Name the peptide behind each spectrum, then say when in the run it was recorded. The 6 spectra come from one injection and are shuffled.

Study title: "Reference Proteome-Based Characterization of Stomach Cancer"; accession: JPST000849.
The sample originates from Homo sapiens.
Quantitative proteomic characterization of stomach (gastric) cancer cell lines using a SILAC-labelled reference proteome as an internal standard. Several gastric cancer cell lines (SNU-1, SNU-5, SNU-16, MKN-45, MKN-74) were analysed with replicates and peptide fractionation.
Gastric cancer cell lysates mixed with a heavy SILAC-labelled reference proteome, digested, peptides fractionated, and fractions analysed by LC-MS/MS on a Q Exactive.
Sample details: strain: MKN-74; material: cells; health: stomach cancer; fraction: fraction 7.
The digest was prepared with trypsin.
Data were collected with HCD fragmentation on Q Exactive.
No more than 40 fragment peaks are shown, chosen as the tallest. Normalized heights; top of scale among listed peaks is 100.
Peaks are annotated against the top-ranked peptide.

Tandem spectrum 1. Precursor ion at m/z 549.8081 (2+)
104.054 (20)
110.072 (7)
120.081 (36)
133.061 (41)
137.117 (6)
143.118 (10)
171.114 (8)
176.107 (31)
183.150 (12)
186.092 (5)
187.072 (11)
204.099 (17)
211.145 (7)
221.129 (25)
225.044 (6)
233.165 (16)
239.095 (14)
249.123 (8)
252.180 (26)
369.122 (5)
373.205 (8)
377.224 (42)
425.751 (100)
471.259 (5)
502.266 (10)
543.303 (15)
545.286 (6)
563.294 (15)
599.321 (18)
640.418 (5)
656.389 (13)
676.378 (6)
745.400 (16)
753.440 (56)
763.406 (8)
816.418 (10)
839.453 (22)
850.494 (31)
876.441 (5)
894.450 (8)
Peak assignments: 120.081 -> imm(F) | 137.117 -> y1-18 | 183.150 -> PI-28 internal | 211.145 -> PI internal | 221.129 -> a2 | 249.123 -> b2 | 252.180 -> y2 | 377.224 -> y6(2+) | 425.751 -> y7(2+) | 471.259 -> PPIY internal | 502.266 -> PIYQ internal | 543.303 -> y4 | 599.321 -> PPIYQ internal | 656.389 -> y5 | 753.440 -> y6 | 850.494 -> y7
Peptide matches:
* FTPPIYQPK[Label:13C(6)15N(2)] - secure, 99%
Recorded at 58.3 min

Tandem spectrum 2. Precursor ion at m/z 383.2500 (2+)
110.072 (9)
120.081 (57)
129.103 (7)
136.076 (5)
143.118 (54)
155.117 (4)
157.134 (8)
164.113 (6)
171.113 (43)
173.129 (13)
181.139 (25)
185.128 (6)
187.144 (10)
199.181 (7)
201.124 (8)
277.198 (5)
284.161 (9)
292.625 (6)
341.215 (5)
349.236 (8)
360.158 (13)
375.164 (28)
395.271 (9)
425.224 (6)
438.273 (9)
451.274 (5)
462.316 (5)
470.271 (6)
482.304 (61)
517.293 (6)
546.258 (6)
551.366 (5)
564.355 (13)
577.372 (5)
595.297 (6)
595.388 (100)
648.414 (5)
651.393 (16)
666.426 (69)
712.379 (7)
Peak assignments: 143.118 -> a2 | 157.134 -> AL-28 internal | 164.113 -> y1-17 | 171.113 -> b2 | 173.129 -> LS-28 internal | 181.139 -> y1 | 185.128 -> AL internal | 201.124 -> LS internal | 277.198 -> y2-17 | 395.271 -> y3 | 482.304 -> y4 | 577.372 -> y5-18 | 595.388 -> y5 | 648.414 -> y6-18 | 666.426 -> y6
Peptide matches:
* VALSTLR[Label:13C(6)] - secure, 99%
Recorded at 34.8 min

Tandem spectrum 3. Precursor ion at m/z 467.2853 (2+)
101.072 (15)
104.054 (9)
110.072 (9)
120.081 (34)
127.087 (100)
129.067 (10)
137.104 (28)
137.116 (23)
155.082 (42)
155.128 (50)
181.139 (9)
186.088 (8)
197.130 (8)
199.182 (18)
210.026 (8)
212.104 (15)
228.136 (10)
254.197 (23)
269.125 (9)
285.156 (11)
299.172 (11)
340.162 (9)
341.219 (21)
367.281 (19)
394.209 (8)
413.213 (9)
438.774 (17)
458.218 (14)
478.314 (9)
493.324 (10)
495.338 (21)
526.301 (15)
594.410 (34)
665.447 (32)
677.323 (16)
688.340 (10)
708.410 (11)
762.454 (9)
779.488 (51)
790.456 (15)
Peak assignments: 101.072 -> imm(Q) | 127.087 -> a2 | 137.116 -> y1-18 | 155.082 -> b2 | 155.128 -> y1 | 186.088 -> NA internal | 212.104 -> PN internal | 228.136 -> VQ internal | 254.197 -> y2 | 269.125 -> b3 | 285.156 -> NAV internal | 299.172 -> AVQ internal | 340.162 -> b4 | 341.219 -> VQL internal | 367.281 -> y3 | 413.213 -> NAVQ internal | 438.774 -> y8(2+) | 478.314 -> y4-17 | 495.338 -> y4 | 594.410 -> y5 | 665.447 -> y6 | 779.488 -> y7
Peptide matches:
* GPNAVQLVK[Label:13C(6)15N(2)] - secure, 99%
Recorded at 34.4 min

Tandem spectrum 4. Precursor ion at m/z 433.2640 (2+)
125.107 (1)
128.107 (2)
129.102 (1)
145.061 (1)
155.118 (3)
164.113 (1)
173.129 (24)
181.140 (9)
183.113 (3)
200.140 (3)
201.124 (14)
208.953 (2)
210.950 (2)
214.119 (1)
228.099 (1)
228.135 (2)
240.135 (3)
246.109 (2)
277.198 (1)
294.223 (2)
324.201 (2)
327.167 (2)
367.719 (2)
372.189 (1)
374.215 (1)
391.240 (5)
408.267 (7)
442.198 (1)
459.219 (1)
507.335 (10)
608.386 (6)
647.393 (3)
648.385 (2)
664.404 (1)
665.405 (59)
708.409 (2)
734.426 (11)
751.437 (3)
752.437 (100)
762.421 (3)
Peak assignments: 145.061 -> SG internal | 164.113 -> y1-17 | 173.129 -> a2 | 181.140 -> y1 | 183.113 -> b2-18 | 200.140 -> NI-28 internal | 201.124 -> b2 | 214.119 -> VN internal | 228.099 -> SGT-18 internal | 228.135 -> NI internal | 240.135 -> b3-18 | 246.109 -> SGT internal | 277.198 -> y2-17 | 294.223 -> y2 | 324.201 -> y6-18(2+) | 367.719 -> y7-18(2+) | 372.189 -> GTVN internal | 391.240 -> y3-17 | 408.267 -> y3 | 507.335 -> y4 | 608.386 -> y5 | 647.393 -> y6-18 | 665.405 -> y6 | 734.426 -> y7-18 | 752.437 -> y7
Peptide matches:
* ISGTVNIR[Label:13C(6)] - secure, 99%
Recorded at 26.7 min

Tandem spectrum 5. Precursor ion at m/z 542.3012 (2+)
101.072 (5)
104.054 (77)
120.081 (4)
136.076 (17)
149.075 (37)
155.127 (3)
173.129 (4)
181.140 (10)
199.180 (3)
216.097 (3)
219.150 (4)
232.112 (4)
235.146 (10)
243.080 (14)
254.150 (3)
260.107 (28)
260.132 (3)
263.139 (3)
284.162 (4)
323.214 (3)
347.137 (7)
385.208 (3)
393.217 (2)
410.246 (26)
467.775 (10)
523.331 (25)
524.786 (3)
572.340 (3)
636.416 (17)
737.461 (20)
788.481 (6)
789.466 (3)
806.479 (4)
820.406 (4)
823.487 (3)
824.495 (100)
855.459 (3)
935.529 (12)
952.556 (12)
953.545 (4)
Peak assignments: 101.072 -> imm(Q) | 104.054 -> imm(M) | 181.140 -> y1 | 216.097 -> QS internal | 232.112 -> a2 | 243.080 -> b2-17 | 260.107 -> b2 | 323.214 -> y3 | 347.137 -> b3 | 393.217 -> y4-17 | 410.246 -> y4 | 467.775 -> y9-18(2+) | 523.331 -> y5 | 636.416 -> y6 | 737.461 -> y7 | 806.479 -> y8-18 | 824.495 -> y8 | 935.529 -> y9-17 | 952.556 -> y9
Peptide matches:
* MQSTLISAAR[Label:13C(6)] - secure, 99%
Recorded at 40.7 min

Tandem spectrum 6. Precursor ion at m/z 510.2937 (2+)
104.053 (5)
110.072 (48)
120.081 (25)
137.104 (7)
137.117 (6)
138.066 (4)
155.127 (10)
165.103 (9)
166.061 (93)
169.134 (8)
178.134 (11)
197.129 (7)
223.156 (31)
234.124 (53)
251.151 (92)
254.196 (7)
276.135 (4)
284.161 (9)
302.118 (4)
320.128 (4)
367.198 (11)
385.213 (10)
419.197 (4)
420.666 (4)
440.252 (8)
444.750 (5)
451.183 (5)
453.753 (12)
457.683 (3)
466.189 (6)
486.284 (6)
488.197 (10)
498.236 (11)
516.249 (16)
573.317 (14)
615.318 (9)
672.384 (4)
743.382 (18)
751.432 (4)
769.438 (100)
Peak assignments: 104.053 -> imm(M) | 110.072 -> imm(H) | 137.117 -> y1-18 | 155.127 -> y1 | 169.134 -> PV-28 internal | 197.129 -> PV internal | 223.156 -> a2 | 251.151 -> b2 | 254.196 -> y2 | 284.161 -> PVS internal | 302.118 -> STM-18 internal | 320.128 -> STM internal | 419.197 -> VSTM internal | 444.750 -> y8-18(2+) | 453.753 -> y8(2+) | 486.284 -> y4 | 516.249 -> PVSTM internal | 573.317 -> y5 | 615.318 -> PVSTMV internal | 672.384 -> y6 | 751.432 -> y7-18 | 769.438 -> y7
Peptide matches:
* IHPVSTMVK[Label:13C(6)15N(2)] - secure, 99%
Recorded at 26.7 min